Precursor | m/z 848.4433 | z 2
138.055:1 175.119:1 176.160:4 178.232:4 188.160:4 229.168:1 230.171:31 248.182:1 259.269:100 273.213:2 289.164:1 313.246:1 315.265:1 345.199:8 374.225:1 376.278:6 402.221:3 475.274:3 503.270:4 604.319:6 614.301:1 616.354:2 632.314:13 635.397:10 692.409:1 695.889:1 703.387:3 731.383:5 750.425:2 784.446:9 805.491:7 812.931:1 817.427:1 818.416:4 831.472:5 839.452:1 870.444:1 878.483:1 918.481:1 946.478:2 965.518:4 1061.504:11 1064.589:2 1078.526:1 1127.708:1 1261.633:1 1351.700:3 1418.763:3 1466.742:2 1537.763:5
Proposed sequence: [+229.1629]-DGTEVSQDK[+229.1629]TSA, probability 0.99
Modified residues: a TMT 6/10/11-plex tag on the N-terminus and a TMT 6/10/11-plex tag on K9; Monoisotopic mass: 1694.8729 Da; Error: -0.5 ppm; Matched intensity: 42%; Bond coverage: 9 of 11; From protein: ATP-dependent Clp protease ATP-binding subunit ClpX (clpX, P50866); Residues: 409-420
Ions assigned: 230.171 is tag ion, 632.314 is b4, 1061.504 is b8, 635.397 is y4, 345.199 is b1, 604.319 is a4, 731.383 is b5, 503.270 is b3, 818.416 is b6, 965.518 is y7, 703.387 is a5, 475.274 is a3, 1418.763 is b9, 402.221 is b2, 1351.700 is y11, 1064.589 is y8, 750.425 is y5, 946.478 is b7, 839.452 is parent-H2O^2, 878.483 is y6, 614.301 is b4-H2O, 918.481 is a7, 374.225 is a2

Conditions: Origin (species): Bacillus subtilis PY79. Experimental condition: strain: PY79; material: mature spores; extract: high pH reversed-phase peptide fraction; fraction: 1. The protein sample was treated with trypsin for digestion. The measurements were made on Orbitrap Fusion.